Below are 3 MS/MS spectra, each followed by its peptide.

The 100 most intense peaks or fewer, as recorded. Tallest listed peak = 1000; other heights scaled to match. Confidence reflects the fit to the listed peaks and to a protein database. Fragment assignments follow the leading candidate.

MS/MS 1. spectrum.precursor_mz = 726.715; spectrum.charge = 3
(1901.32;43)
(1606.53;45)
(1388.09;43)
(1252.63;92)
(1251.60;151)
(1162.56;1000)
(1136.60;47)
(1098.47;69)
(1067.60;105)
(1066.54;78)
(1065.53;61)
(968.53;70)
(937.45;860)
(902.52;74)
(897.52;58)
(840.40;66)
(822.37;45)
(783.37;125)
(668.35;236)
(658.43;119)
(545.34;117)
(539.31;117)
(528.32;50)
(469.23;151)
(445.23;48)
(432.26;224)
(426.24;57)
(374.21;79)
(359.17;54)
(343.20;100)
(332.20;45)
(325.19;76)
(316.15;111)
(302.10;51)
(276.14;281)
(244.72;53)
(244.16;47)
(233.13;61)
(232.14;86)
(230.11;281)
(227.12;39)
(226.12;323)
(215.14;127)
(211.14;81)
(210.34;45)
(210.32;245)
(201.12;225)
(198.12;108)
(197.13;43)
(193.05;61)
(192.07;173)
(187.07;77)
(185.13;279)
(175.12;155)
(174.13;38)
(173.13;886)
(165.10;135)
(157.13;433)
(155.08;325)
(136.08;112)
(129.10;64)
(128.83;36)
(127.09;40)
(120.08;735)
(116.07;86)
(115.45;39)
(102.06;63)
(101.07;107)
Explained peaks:
m/z 101.07: imm Q
m/z 102.06: imm E
m/z 120.08: imm F
m/z 127.09: int(PG-CO)
m/z 155.08: int(PG)
m/z 157.13: a2
m/z 175.12: y1
m/z 185.13: b2
m/z 197.13: int(TL-H2O)
m/z 211.14: int(LP)
m/z 215.14: int(TL)
m/z 226.12: int(PGA)
m/z 227.12: int(PGA) M+1
m/z 230.11: int(QT)
m/z 276.14: int(FQ)
m/z 325.19: int(QTL-H2O)
m/z 332.20: b3
m/z 343.20: int(QTL)
m/z 469.23: y8++
m/z 539.31: y4
m/z 668.35: y5
m/z 783.37: y6
m/z 840.40: y7
m/z 937.45: y8
m/z 1065.53: y10
m/z 1162.56: y11
Sequence: ALFQTLTQLPGAPGN[Deamidated]EHQVR, 98%
Theoretical neutral mass: 2177.1229 Da
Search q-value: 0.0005
From protein: Putative aminopeptidase YtoP (ytoP, O34924)
Observed mass: 2177.123 Da
Order not fixed by the main ion series: A1-L2, Q4-L9, G11-A12, H17-V19

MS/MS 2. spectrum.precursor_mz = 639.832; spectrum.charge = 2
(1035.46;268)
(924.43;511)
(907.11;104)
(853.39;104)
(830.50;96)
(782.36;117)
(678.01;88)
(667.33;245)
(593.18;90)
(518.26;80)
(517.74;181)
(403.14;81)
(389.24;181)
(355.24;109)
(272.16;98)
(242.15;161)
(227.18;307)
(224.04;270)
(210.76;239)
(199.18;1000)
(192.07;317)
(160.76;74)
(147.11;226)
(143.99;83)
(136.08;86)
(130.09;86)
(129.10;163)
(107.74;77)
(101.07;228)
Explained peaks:
m/z 101.07: imm Q
m/z 129.10: y1-H2O
m/z 130.09: y1-NH3
m/z 136.08: imm Y
m/z 147.11: y1
m/z 199.18: a2
m/z 227.18: b2
m/z 242.15: int(IQ)
m/z 272.16: y2-H2O
m/z 355.24: b3
m/z 389.24: y3
m/z 517.74: y9-H2O++
m/z 667.33: y5
m/z 782.36: y6
m/z 853.39: y7
m/z 924.43: y8
m/z 1035.46: y9-NH3
Sequence: LIQAADYDVE[Methyl]K, 90%
Theoretical neutral mass: 1277.6503 Da
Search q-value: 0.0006
From protein: ATP-dependent Clp protease ATP-binding subunit ClpX (clpX, P50866)
Observed mass: 1277.649 Da
Order not fixed by the main ion series: Y7-D8, V9-E10

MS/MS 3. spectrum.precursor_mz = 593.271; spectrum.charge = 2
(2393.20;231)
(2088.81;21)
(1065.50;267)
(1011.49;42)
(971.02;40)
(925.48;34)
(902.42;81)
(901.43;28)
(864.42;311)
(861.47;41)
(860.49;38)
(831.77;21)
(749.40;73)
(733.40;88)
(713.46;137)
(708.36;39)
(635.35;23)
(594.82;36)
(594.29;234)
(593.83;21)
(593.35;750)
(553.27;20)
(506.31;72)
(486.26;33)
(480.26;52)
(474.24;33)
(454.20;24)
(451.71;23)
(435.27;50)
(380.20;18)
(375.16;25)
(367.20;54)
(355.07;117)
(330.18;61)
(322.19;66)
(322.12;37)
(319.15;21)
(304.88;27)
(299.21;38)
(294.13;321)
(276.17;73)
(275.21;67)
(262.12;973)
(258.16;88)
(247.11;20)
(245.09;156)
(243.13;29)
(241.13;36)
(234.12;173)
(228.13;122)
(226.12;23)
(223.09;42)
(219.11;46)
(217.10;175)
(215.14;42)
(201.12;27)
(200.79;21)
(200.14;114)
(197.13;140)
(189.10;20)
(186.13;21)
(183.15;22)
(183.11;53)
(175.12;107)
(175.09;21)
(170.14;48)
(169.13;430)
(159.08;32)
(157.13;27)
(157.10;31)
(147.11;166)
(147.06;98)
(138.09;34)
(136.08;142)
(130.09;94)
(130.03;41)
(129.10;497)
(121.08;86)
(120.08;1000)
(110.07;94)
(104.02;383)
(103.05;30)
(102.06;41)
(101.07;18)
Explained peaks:
m/z 102.06: imm E
m/z 120.08: imm F
m/z 121.08: imm F M+1
m/z 147.06: a1
m/z 175.12: y1
m/z 294.13: a2
m/z 322.12: b2
m/z 322.19: y2
m/z 435.27: y3
m/z 506.31: y4
m/z 635.35: y5
m/z 749.40: y6
m/z 864.42: y7
m/z 1011.49: y8
Sequence: C[+71.0371]FDNEALFR, 90%
From protein: Bifunctional protein GlmU (glmU, P14192)
Observed mass: 1184.527 Da

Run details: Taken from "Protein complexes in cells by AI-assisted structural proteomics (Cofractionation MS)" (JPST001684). The sample originates from Bacillus subtilis subsp. subtilis str. 168. Digestion was done with trypsin. Acquisition was done on Q Exactive.